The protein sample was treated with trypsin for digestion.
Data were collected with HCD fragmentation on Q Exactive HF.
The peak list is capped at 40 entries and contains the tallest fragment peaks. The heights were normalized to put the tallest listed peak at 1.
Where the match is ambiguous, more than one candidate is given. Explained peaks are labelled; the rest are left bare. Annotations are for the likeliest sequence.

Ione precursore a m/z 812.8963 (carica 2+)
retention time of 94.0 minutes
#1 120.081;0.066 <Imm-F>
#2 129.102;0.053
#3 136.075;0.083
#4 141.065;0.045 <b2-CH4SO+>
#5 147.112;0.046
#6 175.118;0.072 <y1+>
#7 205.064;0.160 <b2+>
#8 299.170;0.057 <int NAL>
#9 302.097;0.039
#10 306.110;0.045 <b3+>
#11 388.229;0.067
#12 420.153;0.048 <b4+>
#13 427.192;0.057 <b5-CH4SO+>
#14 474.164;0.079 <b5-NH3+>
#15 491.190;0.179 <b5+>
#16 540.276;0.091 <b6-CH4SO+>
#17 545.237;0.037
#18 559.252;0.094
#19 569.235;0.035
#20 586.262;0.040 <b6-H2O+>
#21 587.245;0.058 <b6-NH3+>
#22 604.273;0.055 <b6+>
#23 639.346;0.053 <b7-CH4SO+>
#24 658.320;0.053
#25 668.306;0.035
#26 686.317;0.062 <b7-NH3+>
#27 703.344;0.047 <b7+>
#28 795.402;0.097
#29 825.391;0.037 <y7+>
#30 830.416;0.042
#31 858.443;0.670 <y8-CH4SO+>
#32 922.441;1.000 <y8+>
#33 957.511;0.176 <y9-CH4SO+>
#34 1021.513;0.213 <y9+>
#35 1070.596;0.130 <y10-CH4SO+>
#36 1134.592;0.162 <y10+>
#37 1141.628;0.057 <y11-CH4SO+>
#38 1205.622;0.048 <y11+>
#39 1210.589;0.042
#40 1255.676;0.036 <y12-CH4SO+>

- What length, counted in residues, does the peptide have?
  15 residues long.

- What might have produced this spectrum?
  M[Oxidation]GTNALVPGFEM[Oxidation]GIR
Chance of being right: 99%
Next best: none